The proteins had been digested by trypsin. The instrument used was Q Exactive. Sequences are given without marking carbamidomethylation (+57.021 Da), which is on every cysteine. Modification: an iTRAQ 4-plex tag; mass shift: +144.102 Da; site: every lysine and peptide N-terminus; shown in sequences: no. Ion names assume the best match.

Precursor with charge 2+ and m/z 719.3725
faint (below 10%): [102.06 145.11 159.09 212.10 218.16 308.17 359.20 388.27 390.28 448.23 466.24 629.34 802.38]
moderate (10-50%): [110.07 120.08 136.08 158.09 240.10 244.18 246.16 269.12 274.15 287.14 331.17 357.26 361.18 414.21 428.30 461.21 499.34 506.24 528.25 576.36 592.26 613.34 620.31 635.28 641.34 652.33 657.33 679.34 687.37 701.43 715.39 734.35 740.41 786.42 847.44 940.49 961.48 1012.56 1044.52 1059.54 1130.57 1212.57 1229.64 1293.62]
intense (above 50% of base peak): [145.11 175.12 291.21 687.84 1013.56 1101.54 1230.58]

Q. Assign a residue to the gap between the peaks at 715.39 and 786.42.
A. Delta = 71.03; match: alanine (A) (residue mass 71.04).

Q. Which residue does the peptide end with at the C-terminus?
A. Arginine, written R.

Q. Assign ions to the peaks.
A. 136.08 -> immonium Y | 145.11 -> whole tag | 158.09 -> y1-NH3 | 159.09 -> immonium W | 175.12 -> y1 | 308.17 -> b1 | 448.23 -> b3-H2O | 466.24 -> b3 | 652.33 -> b4 | 715.39 -> y6 | 786.42 -> y7 | 1059.54 -> y9 | 1130.57 -> y10

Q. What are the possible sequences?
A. YASWAANQINR, 99%

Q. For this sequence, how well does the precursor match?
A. Referenced to the computed m/z of 719.3714, the error is +1.5 ppm.

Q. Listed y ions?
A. y1, y6, y7, y9 and y10.

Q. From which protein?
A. ER membrane protein complex subunit 2 (Emc2, Q9CRD2), residues 256 to 266.

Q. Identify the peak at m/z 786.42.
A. That's y7 at m/z 786.42, in other words the last 7 residues (AANQINR), charge 1+.